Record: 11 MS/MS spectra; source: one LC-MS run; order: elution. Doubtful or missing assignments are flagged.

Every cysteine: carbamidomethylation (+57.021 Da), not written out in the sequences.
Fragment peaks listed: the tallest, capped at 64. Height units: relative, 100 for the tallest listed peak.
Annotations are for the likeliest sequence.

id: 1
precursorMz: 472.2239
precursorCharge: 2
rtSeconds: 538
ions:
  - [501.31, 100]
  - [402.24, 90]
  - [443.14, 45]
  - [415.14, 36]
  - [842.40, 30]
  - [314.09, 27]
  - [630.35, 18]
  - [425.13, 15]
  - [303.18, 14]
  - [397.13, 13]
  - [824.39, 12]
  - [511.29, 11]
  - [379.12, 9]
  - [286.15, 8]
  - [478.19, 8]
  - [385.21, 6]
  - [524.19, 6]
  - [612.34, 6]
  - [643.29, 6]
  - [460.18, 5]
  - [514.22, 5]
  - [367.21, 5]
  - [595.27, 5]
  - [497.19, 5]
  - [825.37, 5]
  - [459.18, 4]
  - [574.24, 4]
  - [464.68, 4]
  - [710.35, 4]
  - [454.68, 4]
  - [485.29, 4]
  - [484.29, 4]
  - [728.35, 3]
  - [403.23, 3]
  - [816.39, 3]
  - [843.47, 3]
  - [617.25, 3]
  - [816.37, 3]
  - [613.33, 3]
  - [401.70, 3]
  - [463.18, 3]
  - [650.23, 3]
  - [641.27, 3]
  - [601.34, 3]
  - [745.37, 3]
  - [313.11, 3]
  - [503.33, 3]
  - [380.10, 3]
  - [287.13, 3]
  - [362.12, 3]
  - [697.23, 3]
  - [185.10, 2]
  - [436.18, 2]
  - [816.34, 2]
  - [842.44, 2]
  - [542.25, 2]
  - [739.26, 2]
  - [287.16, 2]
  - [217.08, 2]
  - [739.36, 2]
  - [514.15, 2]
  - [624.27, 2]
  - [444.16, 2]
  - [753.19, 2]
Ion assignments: y2 at 303.18 | y3 at 402.24 | y4 at 501.31 | y5 at 630.35 | y7 at 842.40 | b2 at 217.08 | b3 at 314.09 | b4 at 443.14 | b6 at 641.27 | y2-NH3 at 286.15 | y3-NH3 at 385.21 | y4-NH3 at 484.29 | y5-H2O at 612.34 | y5-NH3 at 613.33 | y6-NH3 at 710.35 | y7-H2O at 824.39 | y7-NH3 at 825.37 | b4-H2O at 425.13 | b5-H2O at 524.19 | a4 at 415.14
Peptide call: TDD[Dehydrated]EVVQR
Chance of being right: 50%
Lower-ranked matches: TD[Dehydrated]DEVVQR (40%)
Protein match: Endoplasmin (HSP90B1, P14625)

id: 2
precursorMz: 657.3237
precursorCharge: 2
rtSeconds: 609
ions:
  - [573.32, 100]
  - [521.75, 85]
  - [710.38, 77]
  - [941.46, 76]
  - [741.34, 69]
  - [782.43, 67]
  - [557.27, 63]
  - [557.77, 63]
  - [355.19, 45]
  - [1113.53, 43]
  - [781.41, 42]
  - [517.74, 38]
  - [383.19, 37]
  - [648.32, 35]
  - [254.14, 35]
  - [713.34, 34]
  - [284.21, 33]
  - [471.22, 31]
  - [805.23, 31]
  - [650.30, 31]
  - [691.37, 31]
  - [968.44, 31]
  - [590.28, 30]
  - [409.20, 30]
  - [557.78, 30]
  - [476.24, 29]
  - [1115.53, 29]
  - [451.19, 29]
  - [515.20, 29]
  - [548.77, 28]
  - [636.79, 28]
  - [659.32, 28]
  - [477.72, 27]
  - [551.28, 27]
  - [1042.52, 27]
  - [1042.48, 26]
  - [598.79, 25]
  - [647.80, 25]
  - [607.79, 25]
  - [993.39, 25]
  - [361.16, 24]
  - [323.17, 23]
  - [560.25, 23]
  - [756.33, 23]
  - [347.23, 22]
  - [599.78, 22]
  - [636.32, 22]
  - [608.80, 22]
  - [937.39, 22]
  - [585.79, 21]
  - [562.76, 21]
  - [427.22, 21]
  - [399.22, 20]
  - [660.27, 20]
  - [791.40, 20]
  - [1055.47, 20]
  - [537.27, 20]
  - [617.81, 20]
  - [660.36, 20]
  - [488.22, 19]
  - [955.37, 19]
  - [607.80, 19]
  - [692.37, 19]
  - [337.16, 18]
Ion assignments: y3 at 347.23 | y5 at 573.32 | y6 at 710.38 | y7 at 781.41 | y8 at 941.46 | y8(2+) at 471.22 | y9 at 1042.52 | y9(2+) at 521.75 | y10 at 1113.53 | y10(2+) at 557.27 | y11(2+) at 607.80 | b7 at 741.34 | y6-H2O at 692.37 | y10-NH3(2+) at 548.77 | y11-H2O(2+) at 598.79 | b4-H2O at 355.19 | a7 at 713.34 | parent-H2O(2+) at 648.32 | internal PESL at 427.22 | y10(2+) isotope at 557.77
Peptide call: VTATCAHPESLK
Chance of being right: 99%
Lower-ranked matches: none close
Modifications: only the fixed ones; Share of listed intensity explained: 44%; Protein match: Leucine-rich repeats and immunoglobulin-like domains protein 1 (LRIG1, Q96JA1)

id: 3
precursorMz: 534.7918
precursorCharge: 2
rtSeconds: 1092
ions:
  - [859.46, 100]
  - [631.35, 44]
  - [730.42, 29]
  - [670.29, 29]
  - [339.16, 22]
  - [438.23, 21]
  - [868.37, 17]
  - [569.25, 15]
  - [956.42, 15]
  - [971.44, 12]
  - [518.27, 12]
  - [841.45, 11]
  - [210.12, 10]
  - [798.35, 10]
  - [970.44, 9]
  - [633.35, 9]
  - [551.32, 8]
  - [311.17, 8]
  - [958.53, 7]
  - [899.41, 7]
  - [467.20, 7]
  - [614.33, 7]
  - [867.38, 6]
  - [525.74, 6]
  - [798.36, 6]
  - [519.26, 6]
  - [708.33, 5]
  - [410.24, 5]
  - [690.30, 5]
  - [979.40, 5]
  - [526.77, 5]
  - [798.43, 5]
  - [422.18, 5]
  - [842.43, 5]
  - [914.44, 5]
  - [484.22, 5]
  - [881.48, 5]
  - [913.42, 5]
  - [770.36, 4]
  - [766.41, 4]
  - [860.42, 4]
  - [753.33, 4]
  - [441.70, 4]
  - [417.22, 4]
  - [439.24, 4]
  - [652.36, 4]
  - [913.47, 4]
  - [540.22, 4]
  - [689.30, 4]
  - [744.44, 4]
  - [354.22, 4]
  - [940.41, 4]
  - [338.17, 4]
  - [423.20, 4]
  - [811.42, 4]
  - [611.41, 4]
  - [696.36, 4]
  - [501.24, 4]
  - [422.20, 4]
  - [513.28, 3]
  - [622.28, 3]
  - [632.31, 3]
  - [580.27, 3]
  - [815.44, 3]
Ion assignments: no ion series assigned
Peptide call: no reliable match

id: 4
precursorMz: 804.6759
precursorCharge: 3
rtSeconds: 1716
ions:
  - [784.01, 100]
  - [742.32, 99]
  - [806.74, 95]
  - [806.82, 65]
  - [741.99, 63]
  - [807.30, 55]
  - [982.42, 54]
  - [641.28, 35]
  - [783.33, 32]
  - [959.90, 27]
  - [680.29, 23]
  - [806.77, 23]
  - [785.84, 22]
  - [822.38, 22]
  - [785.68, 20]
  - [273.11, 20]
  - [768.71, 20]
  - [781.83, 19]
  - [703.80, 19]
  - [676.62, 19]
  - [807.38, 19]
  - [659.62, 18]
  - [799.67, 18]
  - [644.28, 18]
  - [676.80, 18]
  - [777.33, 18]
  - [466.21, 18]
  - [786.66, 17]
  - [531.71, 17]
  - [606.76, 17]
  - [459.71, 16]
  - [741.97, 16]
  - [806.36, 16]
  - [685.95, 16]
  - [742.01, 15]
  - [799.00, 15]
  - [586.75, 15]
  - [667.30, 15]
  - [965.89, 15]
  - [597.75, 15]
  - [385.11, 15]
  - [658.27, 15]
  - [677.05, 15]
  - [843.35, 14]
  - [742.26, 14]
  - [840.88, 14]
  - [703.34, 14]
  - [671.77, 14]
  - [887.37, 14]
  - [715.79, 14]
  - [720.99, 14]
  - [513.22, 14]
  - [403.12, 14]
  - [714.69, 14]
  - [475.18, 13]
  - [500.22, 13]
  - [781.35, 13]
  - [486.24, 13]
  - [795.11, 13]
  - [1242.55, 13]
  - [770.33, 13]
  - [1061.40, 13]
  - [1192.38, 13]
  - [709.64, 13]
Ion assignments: y6 at 822.38 | y7 at 982.42 | y16(2+) at 959.90 | y19(3+) at 741.99 | b6 at 641.28 | b8 at 843.35 | b13(2+) at 680.29 | b14(2+) at 715.79 | b12-H2O(2+) at 606.76 | b13-NH3(2+) at 671.77 | parent-NH3(3+) at 799.00 | y19(3+) isotope at 742.32
Peptide call: GMPAHFSDSAQTEACYHM[Oxidation]LSR
Chance of being right: 55%
Lower-ranked matches: other (45%)

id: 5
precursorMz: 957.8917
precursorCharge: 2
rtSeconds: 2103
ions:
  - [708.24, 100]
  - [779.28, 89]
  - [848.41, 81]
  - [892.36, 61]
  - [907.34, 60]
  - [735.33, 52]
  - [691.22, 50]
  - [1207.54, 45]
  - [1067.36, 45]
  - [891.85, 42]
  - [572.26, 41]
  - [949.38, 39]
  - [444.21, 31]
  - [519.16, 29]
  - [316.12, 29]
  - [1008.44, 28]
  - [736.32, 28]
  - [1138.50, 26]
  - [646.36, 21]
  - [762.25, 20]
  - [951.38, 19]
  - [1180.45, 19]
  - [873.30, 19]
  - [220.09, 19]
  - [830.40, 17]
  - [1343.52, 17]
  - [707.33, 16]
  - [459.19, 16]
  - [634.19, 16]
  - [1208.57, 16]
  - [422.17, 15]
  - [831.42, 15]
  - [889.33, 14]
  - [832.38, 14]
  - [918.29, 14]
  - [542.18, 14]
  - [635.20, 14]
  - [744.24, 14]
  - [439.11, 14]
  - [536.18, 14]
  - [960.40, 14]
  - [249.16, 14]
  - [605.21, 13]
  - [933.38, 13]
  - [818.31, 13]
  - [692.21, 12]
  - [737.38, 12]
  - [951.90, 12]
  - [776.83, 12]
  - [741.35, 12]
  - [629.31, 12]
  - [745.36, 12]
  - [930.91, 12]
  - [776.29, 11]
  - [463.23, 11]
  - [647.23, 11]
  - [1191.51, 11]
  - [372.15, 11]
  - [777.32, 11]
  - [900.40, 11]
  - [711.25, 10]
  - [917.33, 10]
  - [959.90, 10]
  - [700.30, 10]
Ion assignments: y2 at 220.09 | y7 at 708.24 | y8 at 779.28 | y9 at 907.34 | y10 at 1067.36 | y11 at 1180.45 | y12 at 1343.52 | b5 at 444.21 | b6 at 572.26 | b7 at 735.33 | b8 at 848.41 | b9 at 1008.44 | b11 at 1207.54 | y3-H2O at 316.12 | y5-NH3 at 519.16 | y6-NH3 at 634.19 | y7-NH3 at 691.22 | y8-NH3 at 762.25 | y9-H2O at 889.33 | b8-H2O at 830.40 | a7 at 707.33 | parent-NH3(2+) at 949.38 | internal DAGQ at 372.15
Peptide call: LSDAGQYLCQAGDDSNSN
Chance of being right: 90%
Lower-ranked matches: none close
Modifications: only the fixed ones; Share of listed intensity explained: 57%; Protein match: Polymeric immunoglobulin receptor (PIGR, P01833)

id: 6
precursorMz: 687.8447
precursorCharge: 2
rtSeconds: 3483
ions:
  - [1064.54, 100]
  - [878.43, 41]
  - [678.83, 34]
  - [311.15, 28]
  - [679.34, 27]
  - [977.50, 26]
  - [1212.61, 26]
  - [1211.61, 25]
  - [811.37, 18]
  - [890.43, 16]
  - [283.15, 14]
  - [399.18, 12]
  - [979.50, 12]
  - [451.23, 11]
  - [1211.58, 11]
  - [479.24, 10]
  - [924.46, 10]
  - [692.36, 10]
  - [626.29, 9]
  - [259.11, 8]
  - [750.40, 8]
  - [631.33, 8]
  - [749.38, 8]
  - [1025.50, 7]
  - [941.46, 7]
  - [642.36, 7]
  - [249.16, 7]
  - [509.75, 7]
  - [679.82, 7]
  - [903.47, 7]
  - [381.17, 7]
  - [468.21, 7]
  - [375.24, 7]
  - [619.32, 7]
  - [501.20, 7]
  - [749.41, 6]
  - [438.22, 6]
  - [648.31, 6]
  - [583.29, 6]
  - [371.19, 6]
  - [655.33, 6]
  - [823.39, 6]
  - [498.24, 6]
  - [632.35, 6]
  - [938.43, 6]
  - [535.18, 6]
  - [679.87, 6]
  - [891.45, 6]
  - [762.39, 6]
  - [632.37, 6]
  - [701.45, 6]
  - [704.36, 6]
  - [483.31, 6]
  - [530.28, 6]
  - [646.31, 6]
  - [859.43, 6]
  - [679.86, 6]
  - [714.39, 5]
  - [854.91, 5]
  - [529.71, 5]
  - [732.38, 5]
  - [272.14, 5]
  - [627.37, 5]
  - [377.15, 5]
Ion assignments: y3 at 451.23 | y5 at 692.36 | y6 at 749.38 | y7 at 878.43 | y8 at 977.50 | y9 at 1064.54 | y10 at 1211.61 | b2 at 311.15 | b5 at 626.29 | b7 at 811.37 | b8 at 924.46 | b4-H2O at 479.24 | a2 at 283.15 | parent-H2O(2+) at 678.83 | internal QLE at 371.19 | y10 isotope at 1212.61
Peptide call: [Delta:H(2)C(2)]-HFSVEGQLEFR
Chance of being right: 80%
Lower-ranked matches: other (20%)

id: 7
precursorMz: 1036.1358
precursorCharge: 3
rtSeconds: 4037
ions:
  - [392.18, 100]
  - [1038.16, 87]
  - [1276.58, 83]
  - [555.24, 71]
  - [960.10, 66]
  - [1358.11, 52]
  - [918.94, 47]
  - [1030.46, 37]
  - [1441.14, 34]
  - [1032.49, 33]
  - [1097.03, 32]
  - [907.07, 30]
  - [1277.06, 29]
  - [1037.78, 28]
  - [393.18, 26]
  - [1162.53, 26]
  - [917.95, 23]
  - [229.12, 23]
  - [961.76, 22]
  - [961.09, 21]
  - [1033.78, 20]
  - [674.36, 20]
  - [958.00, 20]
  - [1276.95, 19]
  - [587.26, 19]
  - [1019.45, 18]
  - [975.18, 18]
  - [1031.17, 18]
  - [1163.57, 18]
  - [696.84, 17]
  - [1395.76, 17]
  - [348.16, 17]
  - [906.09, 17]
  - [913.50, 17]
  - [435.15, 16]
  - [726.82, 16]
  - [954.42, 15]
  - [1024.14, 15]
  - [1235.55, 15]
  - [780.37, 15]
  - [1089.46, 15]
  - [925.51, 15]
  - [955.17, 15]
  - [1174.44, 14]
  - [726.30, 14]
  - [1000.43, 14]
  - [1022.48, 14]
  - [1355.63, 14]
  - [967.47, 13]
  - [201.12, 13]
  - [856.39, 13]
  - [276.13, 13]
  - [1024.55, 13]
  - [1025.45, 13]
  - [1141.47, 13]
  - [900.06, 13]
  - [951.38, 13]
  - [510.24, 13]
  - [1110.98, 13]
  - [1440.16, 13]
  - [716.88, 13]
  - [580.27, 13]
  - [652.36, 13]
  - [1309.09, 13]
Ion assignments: no ion series assigned
Peptide call: not identified

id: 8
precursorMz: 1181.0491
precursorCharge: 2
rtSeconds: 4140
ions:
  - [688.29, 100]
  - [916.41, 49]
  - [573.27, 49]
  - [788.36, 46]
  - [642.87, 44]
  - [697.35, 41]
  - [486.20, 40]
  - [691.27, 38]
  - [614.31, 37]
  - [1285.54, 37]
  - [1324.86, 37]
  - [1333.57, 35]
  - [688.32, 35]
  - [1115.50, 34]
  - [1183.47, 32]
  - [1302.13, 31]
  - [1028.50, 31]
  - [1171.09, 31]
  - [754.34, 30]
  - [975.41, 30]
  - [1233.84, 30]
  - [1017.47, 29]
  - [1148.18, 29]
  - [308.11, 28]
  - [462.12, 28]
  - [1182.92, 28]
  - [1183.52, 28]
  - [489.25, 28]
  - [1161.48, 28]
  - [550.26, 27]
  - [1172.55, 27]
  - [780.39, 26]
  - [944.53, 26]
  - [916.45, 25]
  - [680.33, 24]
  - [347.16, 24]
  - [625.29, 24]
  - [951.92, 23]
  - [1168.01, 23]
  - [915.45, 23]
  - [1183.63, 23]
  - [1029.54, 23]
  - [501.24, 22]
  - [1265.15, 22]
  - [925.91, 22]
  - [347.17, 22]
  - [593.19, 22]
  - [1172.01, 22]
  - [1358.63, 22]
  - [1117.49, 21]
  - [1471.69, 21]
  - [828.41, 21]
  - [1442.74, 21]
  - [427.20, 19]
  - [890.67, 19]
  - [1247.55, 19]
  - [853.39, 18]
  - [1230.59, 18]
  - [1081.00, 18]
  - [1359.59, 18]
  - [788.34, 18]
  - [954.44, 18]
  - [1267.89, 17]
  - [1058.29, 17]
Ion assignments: y3 at 347.17 | y5 at 573.27 | y6 at 688.29 | y8 at 916.41 | y10 at 1115.50 | y12 at 1333.57 | b6 at 614.31 | b9 at 915.45 | y18-NH3(2+) at 951.92 | b7-H2O at 697.35 | parent-NH3(2+) at 1172.55 | b9 isotope at 916.45
Peptide call: NVDIATTEALSMAQEVDPEGDR
Chance of being right: 70%
Lower-ranked matches: other (30%)

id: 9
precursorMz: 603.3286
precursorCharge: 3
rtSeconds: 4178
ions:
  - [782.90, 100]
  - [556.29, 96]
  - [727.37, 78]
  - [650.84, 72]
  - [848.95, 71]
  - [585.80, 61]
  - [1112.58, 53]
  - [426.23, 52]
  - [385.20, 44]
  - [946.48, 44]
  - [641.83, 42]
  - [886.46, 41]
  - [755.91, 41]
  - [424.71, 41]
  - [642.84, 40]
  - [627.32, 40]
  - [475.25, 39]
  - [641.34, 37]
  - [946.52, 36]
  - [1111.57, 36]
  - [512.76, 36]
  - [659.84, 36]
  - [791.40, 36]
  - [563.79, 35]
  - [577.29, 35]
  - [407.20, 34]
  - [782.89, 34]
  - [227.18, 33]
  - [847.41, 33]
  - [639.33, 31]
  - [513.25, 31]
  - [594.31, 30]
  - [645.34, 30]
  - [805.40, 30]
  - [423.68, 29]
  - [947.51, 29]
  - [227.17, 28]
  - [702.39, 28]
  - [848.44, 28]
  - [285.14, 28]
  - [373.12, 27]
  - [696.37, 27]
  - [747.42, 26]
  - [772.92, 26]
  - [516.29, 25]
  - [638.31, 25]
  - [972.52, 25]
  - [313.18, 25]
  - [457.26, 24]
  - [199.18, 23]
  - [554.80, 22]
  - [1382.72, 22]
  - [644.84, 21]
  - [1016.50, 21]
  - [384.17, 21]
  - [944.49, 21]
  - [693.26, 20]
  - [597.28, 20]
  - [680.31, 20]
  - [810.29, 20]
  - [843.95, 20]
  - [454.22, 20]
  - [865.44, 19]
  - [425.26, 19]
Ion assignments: y7 at 886.46 | y9 at 1111.57 | y9(2+) at 556.29 | y11(2+) at 641.34 | y12 at 1382.72 | y13(2+) at 727.37 | y14(2+) at 791.40 | b2 at 227.18 | y14-NH3(2+) at 782.90 | a2 at 199.18
Peptide call: ILQATGLPQHLSHFVF
Chance of being right: 85%
Lower-ranked matches: other (15%)
Modifications: none; Share of listed intensity explained: 22%; Protein match: Kinesin-like protein KIF13B (KIF13B, Q9NQT8)

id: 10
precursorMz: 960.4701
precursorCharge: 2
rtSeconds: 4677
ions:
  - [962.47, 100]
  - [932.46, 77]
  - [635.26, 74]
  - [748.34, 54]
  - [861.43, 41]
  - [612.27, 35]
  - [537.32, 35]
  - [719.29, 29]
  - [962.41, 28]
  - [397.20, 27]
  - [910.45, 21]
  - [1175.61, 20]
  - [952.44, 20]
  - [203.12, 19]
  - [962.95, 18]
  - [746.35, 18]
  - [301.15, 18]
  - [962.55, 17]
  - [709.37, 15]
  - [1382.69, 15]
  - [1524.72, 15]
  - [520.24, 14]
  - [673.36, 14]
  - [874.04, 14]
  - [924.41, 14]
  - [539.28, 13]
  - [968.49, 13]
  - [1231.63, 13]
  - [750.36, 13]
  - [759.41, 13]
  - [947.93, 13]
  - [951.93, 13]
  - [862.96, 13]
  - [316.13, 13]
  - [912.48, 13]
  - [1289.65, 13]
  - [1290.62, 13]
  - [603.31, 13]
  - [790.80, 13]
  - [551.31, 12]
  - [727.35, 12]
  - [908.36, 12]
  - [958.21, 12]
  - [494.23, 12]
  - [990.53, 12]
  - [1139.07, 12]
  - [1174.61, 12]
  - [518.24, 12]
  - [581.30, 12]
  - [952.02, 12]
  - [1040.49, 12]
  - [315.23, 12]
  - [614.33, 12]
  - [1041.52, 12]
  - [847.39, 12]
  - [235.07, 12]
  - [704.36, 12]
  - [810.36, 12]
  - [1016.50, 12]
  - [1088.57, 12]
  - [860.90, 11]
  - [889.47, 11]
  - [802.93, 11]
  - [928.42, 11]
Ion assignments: no ion series assigned
Peptide call: no confident match

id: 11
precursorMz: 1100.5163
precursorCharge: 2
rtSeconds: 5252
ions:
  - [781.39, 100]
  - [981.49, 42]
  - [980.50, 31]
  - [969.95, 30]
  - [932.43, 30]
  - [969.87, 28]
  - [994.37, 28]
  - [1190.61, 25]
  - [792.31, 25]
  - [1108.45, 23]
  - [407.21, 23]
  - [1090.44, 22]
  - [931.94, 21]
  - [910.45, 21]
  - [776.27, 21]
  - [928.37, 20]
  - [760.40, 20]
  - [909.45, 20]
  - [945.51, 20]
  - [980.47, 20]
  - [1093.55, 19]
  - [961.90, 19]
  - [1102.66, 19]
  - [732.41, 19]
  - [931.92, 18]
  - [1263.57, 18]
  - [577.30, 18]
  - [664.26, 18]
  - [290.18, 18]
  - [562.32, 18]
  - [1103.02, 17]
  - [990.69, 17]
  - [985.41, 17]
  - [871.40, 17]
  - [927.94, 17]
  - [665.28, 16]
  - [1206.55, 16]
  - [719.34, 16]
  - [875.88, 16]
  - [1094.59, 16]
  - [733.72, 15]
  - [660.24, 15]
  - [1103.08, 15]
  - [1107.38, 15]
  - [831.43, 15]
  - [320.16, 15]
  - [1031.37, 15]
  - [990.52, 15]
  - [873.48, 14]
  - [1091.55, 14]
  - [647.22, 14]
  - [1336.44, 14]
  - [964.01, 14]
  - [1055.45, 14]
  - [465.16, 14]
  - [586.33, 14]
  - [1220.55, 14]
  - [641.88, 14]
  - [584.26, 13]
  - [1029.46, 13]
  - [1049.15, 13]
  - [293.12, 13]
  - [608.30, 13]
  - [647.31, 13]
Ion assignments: y3 at 320.16 | y6 at 577.30 | y8 at 781.39 | y9 at 909.45 | y10 at 980.50 | y11 at 1093.55 | b6 at 664.26 | b7 at 792.31 | b9 at 994.37 | b11 at 1220.55 | b6-NH3 at 647.22 | b10-NH3 at 1090.44 | y9 isotope at 910.45
Peptide call: NYDGDVQSDILAQGFGSLGLM
Chance of being right: 90%
Lower-ranked matches: none close
Modifications: none; Share of listed intensity explained: 27%; Protein match: Isocitrate dehydrogenase [NADP], mitochondrial (IDH2, P48735)

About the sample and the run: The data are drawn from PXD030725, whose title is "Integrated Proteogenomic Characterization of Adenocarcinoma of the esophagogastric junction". Species sampled: Homo sapiens. Tissue ground under liquid nitrogen, lysed, TCA precipitated, trypsin digested; phosphopeptides enriched by IMAC; nanoElute reversed-phase gradient, timsTOF Pro in PASEF mode. Cleavage enzyme: trypsin.